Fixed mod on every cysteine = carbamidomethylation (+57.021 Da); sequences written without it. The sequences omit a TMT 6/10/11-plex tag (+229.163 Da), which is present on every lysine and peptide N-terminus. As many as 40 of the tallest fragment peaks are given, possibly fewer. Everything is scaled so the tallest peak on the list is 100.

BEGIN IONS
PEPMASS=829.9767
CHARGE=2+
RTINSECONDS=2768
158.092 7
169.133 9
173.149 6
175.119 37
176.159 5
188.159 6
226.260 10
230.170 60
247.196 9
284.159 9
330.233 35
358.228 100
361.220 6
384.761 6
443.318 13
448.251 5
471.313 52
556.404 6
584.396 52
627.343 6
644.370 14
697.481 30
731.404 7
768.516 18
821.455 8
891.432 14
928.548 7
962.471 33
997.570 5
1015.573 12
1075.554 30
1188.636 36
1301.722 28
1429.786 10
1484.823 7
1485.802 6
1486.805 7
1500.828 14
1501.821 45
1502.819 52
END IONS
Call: QILIACSPVSSVR
Est. probability: 99%
Mods: only the fixed ones; Molecular formula: C69[13C]4H128N19[15N]O21S; Calculated mass: 1657.9388 Da; Error: +0.0 ppm; Bond coverage: 10 of 12; Protein match: Deoxynucleotidyltransferase terminal-interacting protein 2 (DNTTIP2, Q5QJE6); Location: 111-123; Neutral mass: 1657.939 Da; Order not shown by the fragments: P8-V9, S11-V12
Annotated peaks: 175.119 is y1, 361.220 is y3, 448.251 is y4, 644.370 is y6, 731.404 is y7, 891.432 is y8, 962.471 is y9, 1075.554 is y10, 1188.636 is y11, 1301.722 is y12, 358.228 is b1, 471.313 is b2, 584.396 is b3, 697.481 is b4, 768.516 is b5, 928.548 is b6, 1015.573 is b7, 1484.823 is b12, 158.092 is y1-NH3, 627.343 is y6-NH3, 997.570 is b7-H2O, 330.233 is a1, 443.318 is a2, 556.404 is a3, 821.455 is precursor-NH3^2, 284.159 is int. SPV, 230.170 is intact tag

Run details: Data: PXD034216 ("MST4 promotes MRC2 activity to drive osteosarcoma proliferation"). Sample organism: Homo sapiens. Recorded for this sample: strain: SaOS-2; material: osteosarcoma cells; tmt mix: MST4 overexpression and empty vector control, three replicates each. The protease used was trypsin. The measurements used Orbitrap Fusion as the mass spectrometer and HCD for fragmentation.